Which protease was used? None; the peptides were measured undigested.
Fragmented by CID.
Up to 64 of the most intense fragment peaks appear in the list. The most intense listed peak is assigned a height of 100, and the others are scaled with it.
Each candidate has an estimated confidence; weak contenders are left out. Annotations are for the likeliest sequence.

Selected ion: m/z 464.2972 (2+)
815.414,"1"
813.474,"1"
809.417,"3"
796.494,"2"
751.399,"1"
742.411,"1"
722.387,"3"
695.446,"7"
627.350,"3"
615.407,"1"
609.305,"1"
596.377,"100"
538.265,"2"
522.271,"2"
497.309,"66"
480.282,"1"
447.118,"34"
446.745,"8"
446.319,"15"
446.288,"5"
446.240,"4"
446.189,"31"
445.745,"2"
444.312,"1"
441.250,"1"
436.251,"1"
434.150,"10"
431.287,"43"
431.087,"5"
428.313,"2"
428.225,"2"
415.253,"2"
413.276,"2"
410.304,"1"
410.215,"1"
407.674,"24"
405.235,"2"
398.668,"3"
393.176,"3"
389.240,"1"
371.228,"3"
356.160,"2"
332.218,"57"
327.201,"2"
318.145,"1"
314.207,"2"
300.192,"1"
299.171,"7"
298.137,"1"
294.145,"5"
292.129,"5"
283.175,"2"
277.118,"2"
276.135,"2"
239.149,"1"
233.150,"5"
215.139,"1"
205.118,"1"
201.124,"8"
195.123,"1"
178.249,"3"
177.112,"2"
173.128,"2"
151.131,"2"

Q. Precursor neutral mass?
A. The value is 926.580 Da, the product of (m/z − 1.00728) and 2.

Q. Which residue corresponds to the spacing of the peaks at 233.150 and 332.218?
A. The two peaks differ by 99.068; this matches valine (V), residue mass 99.068.

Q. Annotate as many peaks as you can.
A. y2 = 233.150 | y3 = 332.218 | y4 = 431.287 | y6 = 615.407 | b5 = 497.309 | b6 = 596.377 | b7 = 695.446 | b8 = 796.494 | y2-H2O = 215.139 | y3-H2O = 314.207 | y4-H2O = 413.276 | b5-NH3 = 480.282 | internal VT-CO = 173.128 | internal VT = 201.124 | internal VVT = 300.192

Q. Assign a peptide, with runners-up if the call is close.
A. ALQALVVTL
ID confidence: almost certain

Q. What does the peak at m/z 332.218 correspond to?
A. Ion: y3. m/z: 332.218. Corresponds to the last 3 residues (VTL), charge 1+.

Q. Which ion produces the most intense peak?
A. Peak at m/z 596.377, assigned b6: the first 6 residues (ALQALV), charge 1+.

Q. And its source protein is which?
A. Eukaryotic translation initiation factor 4 gamma 1 (EIF4G1, Q04637), residues 1527 to 1535.